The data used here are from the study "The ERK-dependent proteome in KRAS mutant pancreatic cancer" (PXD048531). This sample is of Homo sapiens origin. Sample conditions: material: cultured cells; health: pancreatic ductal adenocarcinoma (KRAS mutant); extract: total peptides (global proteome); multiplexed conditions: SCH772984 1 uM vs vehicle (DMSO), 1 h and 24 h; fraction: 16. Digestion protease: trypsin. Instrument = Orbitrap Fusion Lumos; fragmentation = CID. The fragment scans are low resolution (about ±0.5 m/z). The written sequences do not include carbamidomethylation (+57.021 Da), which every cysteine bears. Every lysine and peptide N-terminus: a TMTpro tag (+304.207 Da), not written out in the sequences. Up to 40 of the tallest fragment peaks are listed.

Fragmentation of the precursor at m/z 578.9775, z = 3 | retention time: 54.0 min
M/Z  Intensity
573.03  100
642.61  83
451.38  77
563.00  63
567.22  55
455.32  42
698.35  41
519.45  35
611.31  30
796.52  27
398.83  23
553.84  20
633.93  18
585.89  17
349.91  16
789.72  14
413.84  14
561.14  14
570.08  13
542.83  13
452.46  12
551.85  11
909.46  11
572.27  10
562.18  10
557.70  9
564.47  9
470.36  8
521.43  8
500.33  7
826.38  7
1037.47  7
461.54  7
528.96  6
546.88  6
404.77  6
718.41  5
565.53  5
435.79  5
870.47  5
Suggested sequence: NVM(ox)MIQSCK 0.50; alternatively NVMM(ox)IQSCK 0.50
Protein: CCN family member 1 (CCN1, O00622)
Observed mass: 1733.911 Da
Ion assignments under the best match: 451.38 y1 | 611.31 y2 | 698.35 y3 | 349.91 y3²⁺ | 826.38 y4 | 413.84 y4²⁺ | 470.36 y5²⁺ | 796.52 b4 | 398.83 b4²⁺ | 909.46 b5 | 455.32 b5²⁺ | 1037.47 b6 | 519.45 b6²⁺ | 563.00 b7²⁺ | 642.61 b8²⁺ | 404.77 y4-H2O²⁺ | 500.33 b2-H2O | 553.84 b7-H2O²⁺ | 633.93 b8-H2O²⁺ | 573.03 p-H2O³⁺ | 452.46 y1+i